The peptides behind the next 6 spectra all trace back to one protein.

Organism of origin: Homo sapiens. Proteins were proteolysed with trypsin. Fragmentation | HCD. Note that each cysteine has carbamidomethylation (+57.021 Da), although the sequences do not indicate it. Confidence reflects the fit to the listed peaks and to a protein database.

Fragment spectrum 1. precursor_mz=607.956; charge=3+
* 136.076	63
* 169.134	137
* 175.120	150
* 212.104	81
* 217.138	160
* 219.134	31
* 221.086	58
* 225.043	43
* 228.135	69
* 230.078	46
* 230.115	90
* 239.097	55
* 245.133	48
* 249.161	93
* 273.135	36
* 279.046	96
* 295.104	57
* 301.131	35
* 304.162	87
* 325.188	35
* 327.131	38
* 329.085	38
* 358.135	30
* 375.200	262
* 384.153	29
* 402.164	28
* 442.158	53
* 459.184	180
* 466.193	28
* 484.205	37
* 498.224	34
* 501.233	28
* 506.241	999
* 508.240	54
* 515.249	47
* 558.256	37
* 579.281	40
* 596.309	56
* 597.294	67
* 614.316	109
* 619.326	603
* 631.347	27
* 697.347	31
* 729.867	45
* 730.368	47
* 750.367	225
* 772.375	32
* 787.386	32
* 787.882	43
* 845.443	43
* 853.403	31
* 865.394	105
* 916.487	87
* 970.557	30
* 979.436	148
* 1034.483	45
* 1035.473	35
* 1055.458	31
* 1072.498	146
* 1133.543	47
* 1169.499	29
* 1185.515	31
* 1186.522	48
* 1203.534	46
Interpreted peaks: 506.24 is y4, 619.33 is y5, 375.20 is y3, 750.37 is y6, 459.18 is internal TQND, 217.14 is internal MI-CO, 175.12 is y1, 979.44 is y8, 1072.50 is b10, 614.32 is b6, 865.39 is y7, 230.12 is internal TQ, 304.16 is y2, 212.10 is internal TQ-H2O, 228.14 is b2, 597.29 is b6-NH3, 596.31 is b6-H2O, 245.13 is internal MI, 515.25 is b5, 1203.53 is b11, 230.08 is internal ND, 498.22 is b5-NH3, 1185.52 is b11-H2O, 697.35 is b7-H2O, 358.14 is internal QND, 402.16 is internal NGTE
Suggested sequence: INGTEVTQNDMIMAER (prob. 0.99)

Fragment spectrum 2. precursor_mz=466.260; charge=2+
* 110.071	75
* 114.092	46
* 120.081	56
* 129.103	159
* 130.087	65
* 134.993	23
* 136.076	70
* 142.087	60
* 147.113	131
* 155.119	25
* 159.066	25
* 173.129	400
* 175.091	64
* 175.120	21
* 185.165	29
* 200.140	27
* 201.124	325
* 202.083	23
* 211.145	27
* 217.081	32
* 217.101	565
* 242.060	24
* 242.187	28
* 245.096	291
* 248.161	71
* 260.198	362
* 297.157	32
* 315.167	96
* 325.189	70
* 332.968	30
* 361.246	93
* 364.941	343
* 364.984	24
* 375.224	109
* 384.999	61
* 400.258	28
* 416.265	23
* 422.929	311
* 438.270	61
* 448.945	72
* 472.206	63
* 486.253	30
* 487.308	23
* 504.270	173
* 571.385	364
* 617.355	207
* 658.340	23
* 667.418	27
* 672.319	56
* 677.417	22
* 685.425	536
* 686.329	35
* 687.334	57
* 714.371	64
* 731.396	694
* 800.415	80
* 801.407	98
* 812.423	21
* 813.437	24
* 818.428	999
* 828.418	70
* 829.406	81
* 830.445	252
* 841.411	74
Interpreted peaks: 818.43 is y7, 731.40 is y6, 173.13 is a2, 260.20 is y2, 201.12 is b2, 617.36 is y5, 504.27 is y4, 129.10 is y1-H2O, 147.11 is y1, 375.22 is y3, 801.41 is y7-NH3, 315.17 is b3, 800.42 is y7-H2O, 130.09 is y1-NH3, 714.37 is y6-NH3, 472.21 is internal NLEN[+0.9840], 672.32 is b6, 297.16 is b3-H2O, 486.25 is y4-H2O, 242.19 is y2-H2O, 202.08 is internal SN
Suggested sequence: ISNLEN[+0.9840]LK (prob. 0.99)

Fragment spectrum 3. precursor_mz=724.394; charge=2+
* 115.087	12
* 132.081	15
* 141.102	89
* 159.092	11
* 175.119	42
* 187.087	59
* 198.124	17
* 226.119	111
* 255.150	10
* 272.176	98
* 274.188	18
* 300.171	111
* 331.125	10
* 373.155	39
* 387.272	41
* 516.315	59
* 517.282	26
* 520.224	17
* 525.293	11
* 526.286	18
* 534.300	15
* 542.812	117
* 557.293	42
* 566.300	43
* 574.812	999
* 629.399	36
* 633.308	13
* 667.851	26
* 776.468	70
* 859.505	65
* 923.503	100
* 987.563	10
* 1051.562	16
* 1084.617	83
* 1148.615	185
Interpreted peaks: 574.81 is y9^2+, 1148.62 is y9, 542.81 is y9-CH4SO^2+, 300.17 is b2, 226.12 is internal PQ, 923.50 is y7, 272.18 is a2, 1084.62 is y9-CH4SO, 776.47 is y6, 859.51 is y7-CH4SO, 516.32 is y4, 566.30 is y9-NH3^2+, 175.12 is y1, 387.27 is y3, 373.16 is internal PQM[+15.9949], 629.40 is y5, 517.28 is y8-H2O^2+, 667.85 is y10^2+, 274.19 is y2, 526.29 is y8^2+, 198.12 is internal PQ-CO, 520.22 is internal PQM[+15.9949]F, 1051.56 is y8, 633.31 is internal PQM[+15.9949]FI, 159.09 is imm(W), 987.56 is y8-CH4SO
Suggested sequence: LWPQM[+15.9949]FIELVR (prob. 0.99)

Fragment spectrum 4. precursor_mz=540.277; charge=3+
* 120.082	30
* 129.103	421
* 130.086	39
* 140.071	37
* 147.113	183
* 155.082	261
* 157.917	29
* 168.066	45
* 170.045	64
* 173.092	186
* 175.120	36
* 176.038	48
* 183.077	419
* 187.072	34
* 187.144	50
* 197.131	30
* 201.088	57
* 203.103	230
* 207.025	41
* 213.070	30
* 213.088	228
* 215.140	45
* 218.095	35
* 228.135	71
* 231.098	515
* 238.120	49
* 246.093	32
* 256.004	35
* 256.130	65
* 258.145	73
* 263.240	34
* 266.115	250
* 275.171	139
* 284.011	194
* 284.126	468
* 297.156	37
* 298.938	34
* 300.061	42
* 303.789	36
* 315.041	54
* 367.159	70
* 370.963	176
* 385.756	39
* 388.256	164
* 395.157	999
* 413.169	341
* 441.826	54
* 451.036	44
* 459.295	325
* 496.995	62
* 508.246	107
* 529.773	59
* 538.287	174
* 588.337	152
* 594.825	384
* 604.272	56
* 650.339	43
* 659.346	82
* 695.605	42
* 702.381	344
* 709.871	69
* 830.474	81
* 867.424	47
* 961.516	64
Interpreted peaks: 231.10 is internal TE, 284.13 is b3-H2O, 129.10 is y1-H2O, 183.08 is b2-H2O, 594.83 is y10^2+, 702.38 is y6, 413.17 is b4-H2O, 459.30 is y4, 203.10 is internal TE-CO, 213.09 is internal TE-H2O, 173.09 is a2, 147.11 is y1, 538.29 is y9^2+, 388.26 is y3, 588.34 is y5, 275.17 is y2, 659.35 is y11^2+, 830.47 is y7, 258.15 is y2-NH3, 228.14 is internal IN, 709.87 is y12^2+, 961.52 is y8, 529.77 is y9-NH3^2+, 201.09 is b2, 650.34 is y11-H2O^2+, 130.09 is y1-NH3, 218.10 is internal NM-CO, 246.09 is internal NM
Suggested sequence: EATEINMKNEALQK (prob. 0.99)

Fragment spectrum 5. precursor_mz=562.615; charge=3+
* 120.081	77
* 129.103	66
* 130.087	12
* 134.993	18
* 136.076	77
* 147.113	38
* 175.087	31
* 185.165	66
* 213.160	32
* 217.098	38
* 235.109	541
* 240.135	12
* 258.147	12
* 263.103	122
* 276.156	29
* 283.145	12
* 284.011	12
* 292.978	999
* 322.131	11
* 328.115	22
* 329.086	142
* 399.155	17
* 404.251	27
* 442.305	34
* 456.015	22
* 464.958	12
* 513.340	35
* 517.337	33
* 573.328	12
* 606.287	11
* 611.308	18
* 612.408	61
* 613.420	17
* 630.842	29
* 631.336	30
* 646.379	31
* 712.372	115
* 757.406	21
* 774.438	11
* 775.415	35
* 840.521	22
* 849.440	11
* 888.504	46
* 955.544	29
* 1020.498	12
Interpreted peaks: 235.11 is a2, 263.10 is b2, 712.37 is y11^2+, 136.08 is imm(Y), 120.08 is imm(F), 129.10 is y1-H2O, 888.50 is y7, 147.11 is y1, 775.42 is y6, 517.34 is y4, 646.38 is y5, 276.16 is y2, 630.84 is y10^2+, 404.25 is y3, 757.41 is y6-H2O, 258.15 is y2-H2O, 573.33 is y9^2+, 130.09 is y1-NH3
Suggested sequence: DFYN[+0.9840]EKLEEIKEK (prob. 0.99)

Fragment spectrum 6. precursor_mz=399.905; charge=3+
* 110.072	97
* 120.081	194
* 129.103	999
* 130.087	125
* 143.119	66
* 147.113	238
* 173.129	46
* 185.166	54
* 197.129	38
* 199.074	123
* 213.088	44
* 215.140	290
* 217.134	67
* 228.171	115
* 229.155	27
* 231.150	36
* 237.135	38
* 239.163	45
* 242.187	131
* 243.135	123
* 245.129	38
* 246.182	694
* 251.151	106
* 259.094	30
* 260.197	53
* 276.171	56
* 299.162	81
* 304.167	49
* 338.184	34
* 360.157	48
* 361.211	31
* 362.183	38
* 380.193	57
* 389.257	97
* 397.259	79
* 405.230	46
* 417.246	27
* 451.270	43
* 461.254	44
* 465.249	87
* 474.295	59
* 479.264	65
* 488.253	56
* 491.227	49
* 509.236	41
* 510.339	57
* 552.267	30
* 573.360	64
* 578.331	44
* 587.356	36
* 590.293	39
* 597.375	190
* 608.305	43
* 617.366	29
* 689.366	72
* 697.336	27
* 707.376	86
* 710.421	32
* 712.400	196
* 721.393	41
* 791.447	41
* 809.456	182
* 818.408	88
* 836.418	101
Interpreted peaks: 129.10 is y1-H2O, 147.11 is y1, 712.40 is y6, 120.08 is imm(F), 597.38 is y5, 809.46 is y7, 242.19 is b2, 130.09 is y1-NH3, 389.26 is b3, 110.07 is imm(H), 397.26 is y3, 510.34 is y4, 488.25 is internal KFPN[+0.9840], 260.20 is y2, 360.16 is internal FPN[+0.9840], 405.23 is y7^2+, 451.27 is internal SLHL, 791.45 is y7-H2O, 338.18 is internal SLH
Suggested sequence: IKFPN[+0.9840]SLHLK (prob. 0.99)

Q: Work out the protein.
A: Leucine-rich repeat-containing protein 49 (LRRC49, Q8IUZ0).

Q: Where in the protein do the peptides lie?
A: ISNLENLK (171-178), IKFPNSLHLK (463-472), INGTEVTQNDMIMAER (527-542), DFYNEKLEEIKEK (612-624), EATEINMKNEALQK (638-651), LWPQMFIELVR (652-662).

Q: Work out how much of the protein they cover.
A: A total of 72 of 686 residues (10%).